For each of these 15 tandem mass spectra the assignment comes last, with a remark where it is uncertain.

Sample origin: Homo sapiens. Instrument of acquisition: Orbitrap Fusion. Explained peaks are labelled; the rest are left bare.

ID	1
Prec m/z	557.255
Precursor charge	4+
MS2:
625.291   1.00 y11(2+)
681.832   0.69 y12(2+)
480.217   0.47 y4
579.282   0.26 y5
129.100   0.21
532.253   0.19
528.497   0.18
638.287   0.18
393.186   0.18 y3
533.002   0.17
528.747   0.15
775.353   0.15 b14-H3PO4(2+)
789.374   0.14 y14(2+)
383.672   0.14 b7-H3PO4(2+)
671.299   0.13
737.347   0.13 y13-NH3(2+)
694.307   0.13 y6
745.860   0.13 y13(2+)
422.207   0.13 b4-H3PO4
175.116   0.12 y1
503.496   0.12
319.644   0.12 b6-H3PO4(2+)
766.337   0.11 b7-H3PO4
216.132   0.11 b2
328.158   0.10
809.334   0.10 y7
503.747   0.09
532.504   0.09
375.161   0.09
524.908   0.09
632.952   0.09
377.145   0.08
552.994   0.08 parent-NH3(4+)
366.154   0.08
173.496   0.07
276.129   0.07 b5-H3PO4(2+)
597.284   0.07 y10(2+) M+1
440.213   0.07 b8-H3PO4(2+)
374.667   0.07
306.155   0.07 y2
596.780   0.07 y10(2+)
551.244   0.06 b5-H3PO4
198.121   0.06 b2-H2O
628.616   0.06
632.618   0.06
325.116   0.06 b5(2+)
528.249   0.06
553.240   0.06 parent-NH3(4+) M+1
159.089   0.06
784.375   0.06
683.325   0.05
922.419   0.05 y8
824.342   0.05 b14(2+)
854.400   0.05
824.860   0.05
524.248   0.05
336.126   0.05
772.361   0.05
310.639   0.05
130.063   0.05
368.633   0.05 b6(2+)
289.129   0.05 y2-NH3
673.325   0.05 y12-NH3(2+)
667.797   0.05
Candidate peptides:
#1 SKS(+79.97)HESQLGNRIDDVSSMR (0.65)
#2 S(+79.97)KSHESQLGNRIDDVSSMR (0.30)
Too few site-determining ions to place the modification firmly.
Observed mass: 2224.991 Da

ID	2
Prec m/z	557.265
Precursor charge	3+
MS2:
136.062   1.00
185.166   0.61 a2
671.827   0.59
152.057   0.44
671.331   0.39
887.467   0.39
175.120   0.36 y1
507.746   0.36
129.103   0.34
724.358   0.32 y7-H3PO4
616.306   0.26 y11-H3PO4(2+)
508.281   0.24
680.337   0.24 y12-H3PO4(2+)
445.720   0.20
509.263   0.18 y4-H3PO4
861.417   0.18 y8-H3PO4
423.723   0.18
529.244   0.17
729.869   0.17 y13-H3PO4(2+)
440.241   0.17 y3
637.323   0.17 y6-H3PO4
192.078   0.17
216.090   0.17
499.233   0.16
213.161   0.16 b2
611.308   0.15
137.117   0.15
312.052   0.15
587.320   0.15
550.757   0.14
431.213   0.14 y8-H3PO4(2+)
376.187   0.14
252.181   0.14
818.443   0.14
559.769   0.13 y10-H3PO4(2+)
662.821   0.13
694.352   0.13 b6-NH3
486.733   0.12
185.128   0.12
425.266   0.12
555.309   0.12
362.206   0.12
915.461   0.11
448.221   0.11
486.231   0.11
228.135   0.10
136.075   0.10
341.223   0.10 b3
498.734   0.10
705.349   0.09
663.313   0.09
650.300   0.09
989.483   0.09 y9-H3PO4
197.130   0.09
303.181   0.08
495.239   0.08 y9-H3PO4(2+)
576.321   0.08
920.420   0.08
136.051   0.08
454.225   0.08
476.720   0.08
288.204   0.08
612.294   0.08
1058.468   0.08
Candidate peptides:
#1 IVQIEQHSGAS(+79.97)QHR (0.95)
Observed mass: 1668.773 Da; Residues whose order the peaks leave open: I1-V2, I4-S11, Q12-H13

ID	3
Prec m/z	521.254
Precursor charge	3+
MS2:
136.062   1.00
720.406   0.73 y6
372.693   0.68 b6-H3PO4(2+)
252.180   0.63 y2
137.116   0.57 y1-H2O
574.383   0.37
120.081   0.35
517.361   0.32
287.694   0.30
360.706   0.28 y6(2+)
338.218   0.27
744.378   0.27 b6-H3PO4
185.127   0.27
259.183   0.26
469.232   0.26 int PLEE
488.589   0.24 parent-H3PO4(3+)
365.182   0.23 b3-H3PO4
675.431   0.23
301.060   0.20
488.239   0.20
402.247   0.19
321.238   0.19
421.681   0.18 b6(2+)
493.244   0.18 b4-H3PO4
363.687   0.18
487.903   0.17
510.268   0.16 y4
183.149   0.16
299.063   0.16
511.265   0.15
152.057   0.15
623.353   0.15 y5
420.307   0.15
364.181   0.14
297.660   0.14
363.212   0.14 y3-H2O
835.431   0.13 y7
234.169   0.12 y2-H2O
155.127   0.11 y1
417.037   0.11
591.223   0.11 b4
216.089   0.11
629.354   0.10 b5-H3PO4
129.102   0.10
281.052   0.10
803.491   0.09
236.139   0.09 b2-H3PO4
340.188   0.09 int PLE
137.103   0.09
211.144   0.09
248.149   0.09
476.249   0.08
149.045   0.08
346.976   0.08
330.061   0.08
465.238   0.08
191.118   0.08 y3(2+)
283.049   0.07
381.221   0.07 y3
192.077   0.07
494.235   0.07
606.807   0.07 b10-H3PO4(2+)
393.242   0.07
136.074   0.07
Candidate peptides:
#1 R(+10.01)S(+79.97)EQK(+8.01)DPLEEPK(+8.01) (0.99)
Observed mass: 1560.740 Da; Residues whose order the peaks leave open: R1-Q4

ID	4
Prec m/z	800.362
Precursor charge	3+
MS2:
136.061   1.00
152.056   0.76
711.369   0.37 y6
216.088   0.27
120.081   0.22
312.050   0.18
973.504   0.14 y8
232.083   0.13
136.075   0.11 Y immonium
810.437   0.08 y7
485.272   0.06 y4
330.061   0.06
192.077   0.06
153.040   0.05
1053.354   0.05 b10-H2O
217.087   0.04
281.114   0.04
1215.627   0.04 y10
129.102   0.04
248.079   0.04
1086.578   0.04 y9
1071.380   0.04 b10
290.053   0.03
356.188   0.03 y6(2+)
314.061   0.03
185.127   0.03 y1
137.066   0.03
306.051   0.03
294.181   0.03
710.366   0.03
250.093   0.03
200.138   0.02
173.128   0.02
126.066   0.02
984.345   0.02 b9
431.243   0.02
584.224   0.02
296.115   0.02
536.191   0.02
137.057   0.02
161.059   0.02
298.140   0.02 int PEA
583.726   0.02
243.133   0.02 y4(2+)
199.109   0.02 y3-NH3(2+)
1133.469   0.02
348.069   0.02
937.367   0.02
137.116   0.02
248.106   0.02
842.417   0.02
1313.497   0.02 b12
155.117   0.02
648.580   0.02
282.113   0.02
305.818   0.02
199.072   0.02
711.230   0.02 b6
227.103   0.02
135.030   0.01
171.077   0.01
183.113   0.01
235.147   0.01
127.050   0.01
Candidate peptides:
#1 QNS(+79.97)ATESADSIEIYVPEAQTR(+10.01) (0.55)
#2 QNSAT(+79.97)ESADSIEIYVPEAQTR(+10.01) (0.25)
#3 QNSATES(+79.97)ADSIEIYVPEAQTR(+10.01) (0.20)
Too few site-determining ions to place the modification firmly.
Observed mass: 2398.064 Da

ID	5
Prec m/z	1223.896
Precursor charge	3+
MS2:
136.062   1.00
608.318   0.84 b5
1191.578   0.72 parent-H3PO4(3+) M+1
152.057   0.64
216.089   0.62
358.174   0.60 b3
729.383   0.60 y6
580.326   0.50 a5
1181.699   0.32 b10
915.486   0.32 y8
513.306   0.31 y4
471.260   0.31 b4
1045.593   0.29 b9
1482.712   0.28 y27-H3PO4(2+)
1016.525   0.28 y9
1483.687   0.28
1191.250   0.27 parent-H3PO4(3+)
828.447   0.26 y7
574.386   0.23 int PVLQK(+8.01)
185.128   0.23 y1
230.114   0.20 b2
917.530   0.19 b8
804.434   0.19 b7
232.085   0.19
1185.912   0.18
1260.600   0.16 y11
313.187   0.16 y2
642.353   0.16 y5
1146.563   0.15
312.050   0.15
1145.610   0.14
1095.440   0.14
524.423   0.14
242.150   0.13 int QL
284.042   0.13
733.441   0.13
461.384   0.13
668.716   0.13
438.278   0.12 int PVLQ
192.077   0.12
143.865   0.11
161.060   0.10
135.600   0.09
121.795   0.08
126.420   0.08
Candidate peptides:
#1 TQQLHPVLQK(+8.01)PS(+79.97)VFGNDSDDDDETSVSESLQR(+10.01) (0.55)
#2 TQQLHPVLQK(+8.01)PSVFGNDS(+79.97)DDDDETSVSESLQR(+10.01) (0.45)
Too few site-determining ions to place the modification firmly.
Observed mass: 3668.666 Da

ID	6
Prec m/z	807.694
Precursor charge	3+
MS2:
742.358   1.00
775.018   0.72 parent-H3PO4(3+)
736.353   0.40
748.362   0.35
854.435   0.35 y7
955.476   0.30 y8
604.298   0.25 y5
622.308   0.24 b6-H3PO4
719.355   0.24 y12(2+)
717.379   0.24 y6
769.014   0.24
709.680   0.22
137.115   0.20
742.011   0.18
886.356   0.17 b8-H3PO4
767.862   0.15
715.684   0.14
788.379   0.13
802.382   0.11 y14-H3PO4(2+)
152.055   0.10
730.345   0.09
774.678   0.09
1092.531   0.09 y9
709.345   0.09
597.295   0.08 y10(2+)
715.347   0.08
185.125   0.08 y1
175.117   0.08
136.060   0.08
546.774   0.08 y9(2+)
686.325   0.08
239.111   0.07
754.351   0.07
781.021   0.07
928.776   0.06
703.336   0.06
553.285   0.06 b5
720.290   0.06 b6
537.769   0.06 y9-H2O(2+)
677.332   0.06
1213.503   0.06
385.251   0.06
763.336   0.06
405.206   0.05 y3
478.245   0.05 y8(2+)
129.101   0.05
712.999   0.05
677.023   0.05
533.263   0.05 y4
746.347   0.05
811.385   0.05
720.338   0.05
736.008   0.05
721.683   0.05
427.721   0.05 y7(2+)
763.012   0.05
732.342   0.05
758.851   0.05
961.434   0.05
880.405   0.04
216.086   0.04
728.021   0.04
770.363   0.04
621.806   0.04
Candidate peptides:
#1 GELSR(+10.01)S(+79.97)PS(+79.97)PFTHTHLAQGYR(+10.01) (0.95)
Observed mass: 2420.060 Da; Residues whose order the peaks leave open: G1-R5, P7-S8, P9-F10, G18-Y19

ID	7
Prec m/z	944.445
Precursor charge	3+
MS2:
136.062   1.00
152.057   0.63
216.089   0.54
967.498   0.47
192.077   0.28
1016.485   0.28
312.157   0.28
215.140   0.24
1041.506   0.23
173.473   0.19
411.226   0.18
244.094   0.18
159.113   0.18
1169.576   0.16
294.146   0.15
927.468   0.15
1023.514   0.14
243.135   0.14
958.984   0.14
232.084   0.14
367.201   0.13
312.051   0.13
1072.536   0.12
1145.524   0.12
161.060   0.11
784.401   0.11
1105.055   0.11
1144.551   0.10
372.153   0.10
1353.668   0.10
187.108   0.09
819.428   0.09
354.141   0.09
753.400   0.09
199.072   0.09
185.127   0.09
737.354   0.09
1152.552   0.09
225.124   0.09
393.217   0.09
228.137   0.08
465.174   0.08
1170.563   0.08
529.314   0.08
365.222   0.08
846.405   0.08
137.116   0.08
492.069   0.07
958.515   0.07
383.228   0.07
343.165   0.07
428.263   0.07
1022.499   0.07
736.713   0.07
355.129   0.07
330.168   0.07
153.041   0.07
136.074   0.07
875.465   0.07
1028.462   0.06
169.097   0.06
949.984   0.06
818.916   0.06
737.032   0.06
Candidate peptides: unassigned
Observed mass: 2830.313 Da

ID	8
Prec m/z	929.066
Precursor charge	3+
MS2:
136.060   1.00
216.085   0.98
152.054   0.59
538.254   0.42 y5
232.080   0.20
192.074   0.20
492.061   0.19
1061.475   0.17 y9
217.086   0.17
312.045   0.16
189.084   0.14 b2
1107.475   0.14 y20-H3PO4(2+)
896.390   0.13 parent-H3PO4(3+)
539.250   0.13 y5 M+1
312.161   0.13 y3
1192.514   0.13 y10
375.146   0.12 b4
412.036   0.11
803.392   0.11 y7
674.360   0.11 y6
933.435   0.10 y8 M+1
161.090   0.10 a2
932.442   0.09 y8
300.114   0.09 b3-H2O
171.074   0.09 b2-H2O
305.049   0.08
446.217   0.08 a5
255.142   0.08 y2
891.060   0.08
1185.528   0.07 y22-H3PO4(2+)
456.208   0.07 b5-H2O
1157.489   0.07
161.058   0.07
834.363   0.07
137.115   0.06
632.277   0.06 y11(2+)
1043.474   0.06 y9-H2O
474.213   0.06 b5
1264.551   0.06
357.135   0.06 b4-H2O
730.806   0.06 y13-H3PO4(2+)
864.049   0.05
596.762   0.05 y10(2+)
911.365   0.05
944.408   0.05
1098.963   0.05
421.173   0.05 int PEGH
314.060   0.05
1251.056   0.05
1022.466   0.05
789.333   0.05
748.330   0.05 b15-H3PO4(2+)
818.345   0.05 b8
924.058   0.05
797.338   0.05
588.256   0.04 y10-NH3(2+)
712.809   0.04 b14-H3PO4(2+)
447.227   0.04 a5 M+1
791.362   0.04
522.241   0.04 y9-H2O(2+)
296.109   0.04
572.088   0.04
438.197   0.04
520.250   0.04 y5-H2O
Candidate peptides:
#1 TSEGVTNEK(+8.01)GTDS(+79.97)QAMEEEK(+8.01)PEGHV (0.75)
#2 TSEGVTNEK(+8.01)GT(+79.97)DSQAMEEEK(+8.01)PEGHV (0.20)
Too few site-determining ions to place the modification firmly.
Observed mass: 2784.176 Da

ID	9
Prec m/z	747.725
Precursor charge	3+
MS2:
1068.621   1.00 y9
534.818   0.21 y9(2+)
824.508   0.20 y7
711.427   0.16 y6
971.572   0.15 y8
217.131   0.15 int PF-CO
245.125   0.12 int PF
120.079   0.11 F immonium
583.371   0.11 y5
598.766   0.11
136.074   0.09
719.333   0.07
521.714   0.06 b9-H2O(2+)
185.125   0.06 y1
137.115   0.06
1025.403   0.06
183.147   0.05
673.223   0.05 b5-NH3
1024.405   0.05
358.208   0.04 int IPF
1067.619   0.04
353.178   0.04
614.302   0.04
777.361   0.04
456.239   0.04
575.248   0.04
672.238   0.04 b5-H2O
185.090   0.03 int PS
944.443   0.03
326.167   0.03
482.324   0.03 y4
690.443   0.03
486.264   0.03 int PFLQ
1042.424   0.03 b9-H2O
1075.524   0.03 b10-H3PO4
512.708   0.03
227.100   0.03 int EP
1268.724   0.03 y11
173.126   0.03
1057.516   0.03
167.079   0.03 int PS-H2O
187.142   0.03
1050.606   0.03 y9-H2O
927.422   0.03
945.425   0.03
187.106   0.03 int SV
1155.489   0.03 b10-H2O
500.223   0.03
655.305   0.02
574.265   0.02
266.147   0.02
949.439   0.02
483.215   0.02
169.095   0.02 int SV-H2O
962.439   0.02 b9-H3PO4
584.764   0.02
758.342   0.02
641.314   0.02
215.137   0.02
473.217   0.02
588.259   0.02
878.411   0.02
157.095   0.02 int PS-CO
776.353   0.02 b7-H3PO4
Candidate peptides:
#1 QK(+8.01)S(+79.97)EEPSVSIPFLQTALLR(+10.01) (0.95)
Observed mass: 2240.153 Da; Residues whose order the peaks leave open: Q1-V8, S9-I10, A16-L18

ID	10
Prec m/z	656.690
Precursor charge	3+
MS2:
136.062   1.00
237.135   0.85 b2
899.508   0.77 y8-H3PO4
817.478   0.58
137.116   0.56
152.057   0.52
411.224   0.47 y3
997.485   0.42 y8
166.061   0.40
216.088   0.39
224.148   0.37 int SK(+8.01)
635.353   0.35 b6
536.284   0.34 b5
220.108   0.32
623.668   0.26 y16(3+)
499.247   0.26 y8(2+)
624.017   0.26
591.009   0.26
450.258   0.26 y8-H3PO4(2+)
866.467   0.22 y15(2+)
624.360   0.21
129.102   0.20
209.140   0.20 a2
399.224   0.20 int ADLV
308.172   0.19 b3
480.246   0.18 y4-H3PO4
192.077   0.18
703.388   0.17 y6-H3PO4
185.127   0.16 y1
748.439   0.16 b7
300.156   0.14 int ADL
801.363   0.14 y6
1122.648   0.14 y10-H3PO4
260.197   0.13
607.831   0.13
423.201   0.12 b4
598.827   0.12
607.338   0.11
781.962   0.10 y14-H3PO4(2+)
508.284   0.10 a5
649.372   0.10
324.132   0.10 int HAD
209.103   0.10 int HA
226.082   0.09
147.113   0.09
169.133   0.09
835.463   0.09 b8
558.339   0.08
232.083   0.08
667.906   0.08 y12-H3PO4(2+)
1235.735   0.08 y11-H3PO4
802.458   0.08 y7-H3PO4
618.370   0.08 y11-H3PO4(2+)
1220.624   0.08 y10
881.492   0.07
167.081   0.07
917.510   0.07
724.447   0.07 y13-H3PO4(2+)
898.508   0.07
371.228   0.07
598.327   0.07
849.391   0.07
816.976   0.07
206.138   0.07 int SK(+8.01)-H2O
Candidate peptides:
#1 VHADLVISK(+8.01)PVSK(+8.01)S(+79.97)PER(+10.01) (0.98)
Observed mass: 1967.048 Da; Residues whose order the peaks leave open: P10-V11, S12-S14, P15-E16

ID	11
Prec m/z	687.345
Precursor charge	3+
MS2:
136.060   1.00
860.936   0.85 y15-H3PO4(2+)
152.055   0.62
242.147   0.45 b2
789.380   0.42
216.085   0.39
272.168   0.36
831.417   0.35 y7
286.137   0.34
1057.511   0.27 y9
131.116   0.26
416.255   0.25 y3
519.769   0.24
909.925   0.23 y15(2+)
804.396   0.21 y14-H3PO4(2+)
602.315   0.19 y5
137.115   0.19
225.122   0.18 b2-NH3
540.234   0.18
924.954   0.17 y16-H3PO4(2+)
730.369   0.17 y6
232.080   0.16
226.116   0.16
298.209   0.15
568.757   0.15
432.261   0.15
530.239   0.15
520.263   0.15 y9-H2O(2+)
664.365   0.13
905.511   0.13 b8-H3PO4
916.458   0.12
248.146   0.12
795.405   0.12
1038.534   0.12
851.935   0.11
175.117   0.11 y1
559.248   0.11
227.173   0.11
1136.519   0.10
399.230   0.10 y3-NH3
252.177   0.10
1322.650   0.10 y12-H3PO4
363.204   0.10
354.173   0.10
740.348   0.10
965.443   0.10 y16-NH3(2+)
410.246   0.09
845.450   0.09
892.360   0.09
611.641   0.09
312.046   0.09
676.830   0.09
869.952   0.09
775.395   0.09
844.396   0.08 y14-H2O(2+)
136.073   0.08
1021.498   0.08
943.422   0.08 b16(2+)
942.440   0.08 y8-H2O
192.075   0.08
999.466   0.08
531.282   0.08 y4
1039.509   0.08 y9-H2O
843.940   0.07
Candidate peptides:
#1 LQLERPVS(+79.97)PETQADLQR (0.99)
Observed mass: 2059.013 Da; Residues whose order the peaks leave open: L1-Q2, L3-S8, P9-E10, L15-Q16

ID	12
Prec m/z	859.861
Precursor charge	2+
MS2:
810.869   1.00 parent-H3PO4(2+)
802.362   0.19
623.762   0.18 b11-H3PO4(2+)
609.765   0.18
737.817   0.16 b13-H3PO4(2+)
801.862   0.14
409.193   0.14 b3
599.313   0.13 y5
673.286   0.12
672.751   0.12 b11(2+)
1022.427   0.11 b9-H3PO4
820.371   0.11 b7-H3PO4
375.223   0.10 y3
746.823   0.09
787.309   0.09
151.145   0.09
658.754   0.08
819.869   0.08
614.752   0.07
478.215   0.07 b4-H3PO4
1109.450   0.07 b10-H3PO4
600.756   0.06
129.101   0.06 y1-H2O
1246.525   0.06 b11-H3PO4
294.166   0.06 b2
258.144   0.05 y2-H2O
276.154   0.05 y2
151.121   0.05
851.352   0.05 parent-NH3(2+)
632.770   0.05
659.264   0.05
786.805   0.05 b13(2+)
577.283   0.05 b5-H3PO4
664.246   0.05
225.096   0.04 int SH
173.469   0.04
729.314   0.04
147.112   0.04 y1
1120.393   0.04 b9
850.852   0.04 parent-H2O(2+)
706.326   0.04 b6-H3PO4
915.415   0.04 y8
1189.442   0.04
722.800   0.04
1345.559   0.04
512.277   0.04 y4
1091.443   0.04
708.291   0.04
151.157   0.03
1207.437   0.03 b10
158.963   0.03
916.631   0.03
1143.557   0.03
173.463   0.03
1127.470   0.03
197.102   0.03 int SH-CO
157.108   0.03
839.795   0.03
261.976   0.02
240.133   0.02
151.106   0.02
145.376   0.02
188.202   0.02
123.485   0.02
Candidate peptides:
#1 RHDS(+79.97)VENSDSHVEK (0.99)
Observed mass: 1717.707 Da; Residues whose order the peaks leave open: R1-H2, S4-E6, N7-D9

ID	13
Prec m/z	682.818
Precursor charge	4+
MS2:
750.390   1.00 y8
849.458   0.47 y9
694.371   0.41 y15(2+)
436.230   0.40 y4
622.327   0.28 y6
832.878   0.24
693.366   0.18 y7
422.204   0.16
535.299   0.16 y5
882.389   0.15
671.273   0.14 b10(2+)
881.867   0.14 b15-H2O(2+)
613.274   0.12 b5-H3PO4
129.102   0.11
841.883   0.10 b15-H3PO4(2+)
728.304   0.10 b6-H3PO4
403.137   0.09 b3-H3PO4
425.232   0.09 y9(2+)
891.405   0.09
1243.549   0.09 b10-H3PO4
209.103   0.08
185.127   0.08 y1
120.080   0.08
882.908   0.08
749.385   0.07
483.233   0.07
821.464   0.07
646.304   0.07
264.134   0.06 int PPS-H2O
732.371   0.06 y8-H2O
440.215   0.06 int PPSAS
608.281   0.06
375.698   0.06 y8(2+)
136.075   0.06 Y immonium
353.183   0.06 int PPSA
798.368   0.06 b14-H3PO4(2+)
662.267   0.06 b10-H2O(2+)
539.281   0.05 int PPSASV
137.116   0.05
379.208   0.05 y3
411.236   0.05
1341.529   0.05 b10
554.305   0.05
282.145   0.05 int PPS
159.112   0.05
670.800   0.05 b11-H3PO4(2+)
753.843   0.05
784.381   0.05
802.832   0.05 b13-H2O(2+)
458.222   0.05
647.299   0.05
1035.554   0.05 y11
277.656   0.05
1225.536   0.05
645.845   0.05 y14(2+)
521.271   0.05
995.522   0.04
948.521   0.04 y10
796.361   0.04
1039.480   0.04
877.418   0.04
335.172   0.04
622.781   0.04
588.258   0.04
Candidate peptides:
#1 S(+79.97)R(+10.01)S(+79.97)PLDK(+8.01)DTYPPSASVVGASVGGHR(+10.01) (0.99)
Observed mass: 2727.243 Da; Residues whose order the peaks leave open: S1-Y10, P12-A14, G23-H24

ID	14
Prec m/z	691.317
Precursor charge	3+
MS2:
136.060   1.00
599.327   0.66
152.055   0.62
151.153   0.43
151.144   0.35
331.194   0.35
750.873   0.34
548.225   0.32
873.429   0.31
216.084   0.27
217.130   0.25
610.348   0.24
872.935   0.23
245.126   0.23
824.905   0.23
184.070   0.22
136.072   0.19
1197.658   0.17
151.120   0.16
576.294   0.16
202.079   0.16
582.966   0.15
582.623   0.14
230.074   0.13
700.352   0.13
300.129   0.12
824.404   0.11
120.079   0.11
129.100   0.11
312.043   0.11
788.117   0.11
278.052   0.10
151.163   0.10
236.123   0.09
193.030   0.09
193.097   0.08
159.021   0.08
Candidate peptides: no confident match
Observed mass: 2070.929 Da

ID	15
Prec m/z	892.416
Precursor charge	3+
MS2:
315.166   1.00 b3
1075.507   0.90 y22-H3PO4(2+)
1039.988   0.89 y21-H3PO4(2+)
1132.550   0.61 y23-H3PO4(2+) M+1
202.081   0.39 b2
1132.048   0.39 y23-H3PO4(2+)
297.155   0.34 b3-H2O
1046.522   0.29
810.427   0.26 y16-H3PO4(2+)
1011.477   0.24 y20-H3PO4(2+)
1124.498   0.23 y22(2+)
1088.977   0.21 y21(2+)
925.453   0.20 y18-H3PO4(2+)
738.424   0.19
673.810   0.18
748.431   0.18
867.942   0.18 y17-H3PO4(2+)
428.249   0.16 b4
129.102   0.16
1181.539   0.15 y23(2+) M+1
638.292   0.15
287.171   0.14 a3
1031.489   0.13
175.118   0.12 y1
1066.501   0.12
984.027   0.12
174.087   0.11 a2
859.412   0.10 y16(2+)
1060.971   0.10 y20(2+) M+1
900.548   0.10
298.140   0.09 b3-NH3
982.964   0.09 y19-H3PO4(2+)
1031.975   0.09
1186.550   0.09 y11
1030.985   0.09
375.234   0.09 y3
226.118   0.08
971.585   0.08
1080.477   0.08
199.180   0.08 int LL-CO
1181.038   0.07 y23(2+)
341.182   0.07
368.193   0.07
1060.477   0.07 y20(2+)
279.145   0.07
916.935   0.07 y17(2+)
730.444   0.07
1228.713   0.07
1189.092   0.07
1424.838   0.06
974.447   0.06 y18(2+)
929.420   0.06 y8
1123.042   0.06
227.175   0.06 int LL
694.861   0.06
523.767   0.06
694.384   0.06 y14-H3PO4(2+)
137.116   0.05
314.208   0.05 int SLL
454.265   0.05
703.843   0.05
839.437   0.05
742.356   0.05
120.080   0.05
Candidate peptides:
#1 NSLLAGGDDDTMSVISGISSRGS(+79.97)TVR (0.30)
#2 NSLLAGGDDDTMSVISGISS(+79.97)RGSTVR (0.25)
#3 NSLLAGGDDDTMSVISGIS(+79.97)SRGSTVR (0.25)
#4 NSLLAGGDDDTMSVIS(+79.97)GISSRGSTVR (0.10)
Too few site-determining ions to place the modification firmly.
Observed mass: 2674.226 Da